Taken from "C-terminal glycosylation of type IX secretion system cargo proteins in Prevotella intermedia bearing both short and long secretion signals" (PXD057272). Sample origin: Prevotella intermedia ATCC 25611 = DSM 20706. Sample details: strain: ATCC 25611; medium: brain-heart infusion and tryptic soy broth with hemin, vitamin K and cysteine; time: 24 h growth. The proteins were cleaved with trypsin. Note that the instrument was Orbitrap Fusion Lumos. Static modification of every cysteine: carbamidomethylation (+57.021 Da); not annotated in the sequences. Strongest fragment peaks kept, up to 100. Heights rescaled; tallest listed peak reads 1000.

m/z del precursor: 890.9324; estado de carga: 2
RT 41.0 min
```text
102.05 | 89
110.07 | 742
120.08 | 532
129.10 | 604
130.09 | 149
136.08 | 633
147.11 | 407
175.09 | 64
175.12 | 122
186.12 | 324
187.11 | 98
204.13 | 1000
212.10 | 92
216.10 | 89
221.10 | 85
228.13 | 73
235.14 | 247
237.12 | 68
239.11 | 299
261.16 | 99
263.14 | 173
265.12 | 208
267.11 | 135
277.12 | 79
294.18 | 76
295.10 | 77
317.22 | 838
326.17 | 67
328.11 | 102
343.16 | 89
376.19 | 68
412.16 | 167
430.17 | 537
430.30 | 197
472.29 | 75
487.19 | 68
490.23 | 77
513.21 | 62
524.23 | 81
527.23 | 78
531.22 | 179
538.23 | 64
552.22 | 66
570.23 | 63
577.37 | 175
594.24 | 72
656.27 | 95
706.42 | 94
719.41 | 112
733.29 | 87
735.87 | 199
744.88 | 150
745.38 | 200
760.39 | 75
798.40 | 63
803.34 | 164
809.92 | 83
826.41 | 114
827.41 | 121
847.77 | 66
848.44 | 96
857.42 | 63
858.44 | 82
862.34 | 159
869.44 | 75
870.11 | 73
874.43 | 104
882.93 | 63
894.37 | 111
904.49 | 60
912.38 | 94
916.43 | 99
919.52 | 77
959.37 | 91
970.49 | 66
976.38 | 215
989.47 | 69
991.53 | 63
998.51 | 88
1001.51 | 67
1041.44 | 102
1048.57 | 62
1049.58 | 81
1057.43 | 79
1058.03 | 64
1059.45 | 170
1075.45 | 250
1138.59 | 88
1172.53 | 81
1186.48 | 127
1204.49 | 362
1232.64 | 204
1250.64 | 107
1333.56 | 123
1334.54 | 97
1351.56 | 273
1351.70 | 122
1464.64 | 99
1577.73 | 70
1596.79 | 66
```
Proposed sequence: YEHTW(+15.99)ENVEFILGK, 0.90
Formula: C83H117N19O25; Calculated mass: 1779.8468 Da; Precursor mass error: +1.9 ppm; Explained intensity: 72%; Bond coverage: 12 of 13
Assigned peaks:
y1: 147.11
y2: 204.13
y3: 317.22
y4: 430.30
y5: 577.37
y6: 706.42
y8: 919.52
y9: 1048.57
y10: 1250.64
y11: 1351.70
y12^2+: 744.88
b3: 430.17
b4: 531.22
b5: 733.29
b6: 862.34
b7: 976.38
b8: 1075.45
b8^2+: 538.23
b9: 1204.49
b10: 1351.56
b11: 1464.64
b12: 1577.73
y1-H2O: 129.10
y1-NH3: 130.09
y2-H2O: 186.12
y2-NH3: 187.11
y10-H2O: 1232.64
y12-H2O^2+: 735.87
b3-H2O: 412.16
b4-H2O: 513.21
b8-H2O: 1057.43
b9-H2O: 1186.48
b9-NH3^2+: 594.24
b10-H2O: 1333.56
b10-NH3: 1334.54
a2: 265.12
internal HT-H2O: 221.10
internal HT: 239.11
internal FI: 261.16
internal EH: 267.11
internal EF: 277.12
internal ENV: 343.16
internal VEF: 376.19
internal NVEF: 490.23
internal EHTW(+15.99): 570.23
Imm-E: 102.05
Imm-H: 110.07
Imm-F: 120.08
Imm-Y: 136.08
y12^2+ 13C: 745.38
y9 13C: 1049.58